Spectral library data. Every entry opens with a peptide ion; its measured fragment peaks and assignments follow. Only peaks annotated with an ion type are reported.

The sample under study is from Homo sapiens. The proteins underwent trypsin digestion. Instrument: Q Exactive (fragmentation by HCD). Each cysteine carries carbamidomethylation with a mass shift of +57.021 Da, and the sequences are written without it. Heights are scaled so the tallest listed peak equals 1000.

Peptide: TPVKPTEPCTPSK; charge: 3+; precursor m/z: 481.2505
102.055; 59 = imm E
129.102; 968 = y1-H2O
130.087; 62 = y1-NH3
147.113; 231 = y1
169.134; 121 = internal-PV-CO
171.114; 367 = a2
181.098; 72 = b2-H2O
197.129; 67 = internal-PV
199.108; 226 = b2
228.172; 272 = internal-VK
234.146; 65 = y2
258.090; 69 = internal-PC
312.689; 111 = b6++
328.150; 73 = internal-PTE
331.198; 345 = y3
345.170; 578 = y6++
414.235; 64 = y4-H2O
432.249; 107 = y4
447.569; 319 = y12+++
508.740; 118 = y9++
572.791; 208 = y10++
592.272; 217 = y5
689.330; 1000 = y6
1016.460; 336 = y9
Certainty: confident